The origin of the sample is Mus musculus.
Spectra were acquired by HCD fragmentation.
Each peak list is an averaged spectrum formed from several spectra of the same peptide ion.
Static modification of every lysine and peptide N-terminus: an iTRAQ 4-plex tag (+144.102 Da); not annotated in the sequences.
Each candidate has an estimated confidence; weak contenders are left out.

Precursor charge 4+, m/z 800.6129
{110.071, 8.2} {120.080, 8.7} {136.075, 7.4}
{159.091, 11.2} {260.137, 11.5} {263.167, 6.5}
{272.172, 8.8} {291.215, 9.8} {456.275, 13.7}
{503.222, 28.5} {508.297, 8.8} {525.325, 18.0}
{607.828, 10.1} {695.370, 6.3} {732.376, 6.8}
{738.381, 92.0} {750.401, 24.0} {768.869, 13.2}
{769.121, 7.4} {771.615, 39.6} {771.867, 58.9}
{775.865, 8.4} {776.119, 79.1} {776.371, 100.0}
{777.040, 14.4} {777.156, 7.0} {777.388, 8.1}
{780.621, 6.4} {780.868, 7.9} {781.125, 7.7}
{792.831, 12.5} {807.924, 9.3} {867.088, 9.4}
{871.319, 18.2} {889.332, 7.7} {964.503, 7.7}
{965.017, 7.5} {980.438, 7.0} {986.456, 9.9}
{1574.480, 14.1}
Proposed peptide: DQDS[Phospho]SDDERALEDWVSSETTALPRPR
Match confidence: tentative, 60%
Alternatives: DQDSS[Phospho]DDERALEDWVSSETTALPRPR [doubtful, 30%]
Localization is not certain.
From protein: DDB1- and CUL4-associated factor 8 (Dcaf8, Q8N7N5) | Position in protein: 120-145 | Taxon: Mus musculus
Fragment matches (best match):
{110.071, 8.2}(?) {120.080, 8.7}(?) {136.075, 7.4}(?)
{159.091, 11.2}(Imm-W) {260.137, 11.5}(b1) {263.167, 6.5}(y4(2+))
{272.172, 8.8}(y2) {291.215, 9.8}(?) {456.275, 13.7}(y8(2+))
{503.222, 28.5}(b3) {508.297, 8.8}(y4-17) {525.325, 18.0}(y4)
{607.828, 10.1}(y11(2+)) {695.370, 6.3}(y18(3+)) {732.376, 6.8}(?)
{738.381, 92.0}(y19(3+)) {750.401, 24.0}(y13(2+)) {768.869, 13.2}(?)
{769.121, 7.4}(?) {771.615, 39.6}(?) {771.867, 58.9}(?)
{775.865, 8.4}(?) {776.119, 79.1}(precursor-98(4+)) {776.371, 100.0}(precursor-98(4+)+i)
{777.040, 14.4}(?) {777.156, 7.0}(?) {777.388, 8.1}(?)
{780.621, 6.4}(?) {780.868, 7.9}(?) {781.125, 7.7}(?)
{792.831, 12.5}(?) {807.924, 9.3}(?) {867.088, 9.4}(?)
{871.319, 18.2}(?) {889.332, 7.7}(b7-98) {964.503, 7.7}(y17(2+))
{965.017, 7.5}(y17(2+)+i) {980.438, 7.0}(?) {986.456, 9.9}(?)
{1574.480, 14.1}(?)